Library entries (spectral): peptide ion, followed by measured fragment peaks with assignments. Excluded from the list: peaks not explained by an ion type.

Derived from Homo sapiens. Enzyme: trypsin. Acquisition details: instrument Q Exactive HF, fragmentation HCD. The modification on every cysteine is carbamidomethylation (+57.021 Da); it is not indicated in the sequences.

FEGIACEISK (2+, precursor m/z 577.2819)
[84.044] 6 [imm(E-H2O)]
[84.081] 11 [imm(K-NH3)]
[86.096] 47 [imm(L/I)]
[102.055] 11 [imm(E)]
[120.081] 100 [imm(F)]
[129.102] 14 [y1-H2O+]
[130.086] 7 [y1-NH3+]
[143.118] 9 [int(GI-CO)]
[147.113] 16 [y1+]
[171.113] 3 [int(GI)]
[173.129] 3 [int(IS-CO)]
[201.123] 6 [int(IS)]
[232.076] 4 [int(AC)]
[234.145] 8 [y2+]
[249.123] 59 [a2+]
[277.118] 25 [b2+]
[290.080] 6 [int(CE)]
[334.140] 19 [b3+]
[347.229] 10 [y3+]
[361.117] 11 [int(ACE)]
[474.199] 6 [int(IACE)]
[476.272] 3 [y4+]
[636.305] 11 [y5+]
[707.340] 27 [y6+]
[820.421] 3 [y7+]
[877.446] 28 [y8+]
Confidence in the match: 99%